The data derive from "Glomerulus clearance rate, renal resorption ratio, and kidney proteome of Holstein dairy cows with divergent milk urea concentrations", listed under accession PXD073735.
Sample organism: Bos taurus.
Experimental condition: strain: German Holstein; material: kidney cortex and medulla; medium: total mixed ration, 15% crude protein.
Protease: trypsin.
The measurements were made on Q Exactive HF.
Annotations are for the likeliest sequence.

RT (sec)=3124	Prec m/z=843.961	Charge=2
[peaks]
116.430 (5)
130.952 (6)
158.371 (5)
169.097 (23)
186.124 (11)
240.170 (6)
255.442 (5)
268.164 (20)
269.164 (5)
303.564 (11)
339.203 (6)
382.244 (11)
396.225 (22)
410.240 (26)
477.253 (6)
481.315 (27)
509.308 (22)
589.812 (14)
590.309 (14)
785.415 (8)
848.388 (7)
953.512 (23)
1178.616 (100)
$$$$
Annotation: 785.415 y9 | 953.512 y11 +PA | 477.253 y11^2 | 1178.616 y14 +PGA | 589.812 y14^2 | 339.203 b4 | 410.240 b5 +A | 509.308 b6 +V | 382.244 a5 | 481.315 a6 | 169.097 internal PA | 268.164 internal GLP | 590.309 y14^2+i
Potential peptides: {"AGLPAVPGAPAGGGPGELAK": 0.90}
Modified residues: none | Chemical formula: C75H123N21O23 | Calculated monoisotopic mass: 1685.9101 Da | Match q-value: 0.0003 | Organism: Bos taurus | Measured neutral mass: 1685.907 Da | Specificity: one end was not made by the enzyme | Order taken from the database: A1-P4, P7-A9, P10-A11, G12-K20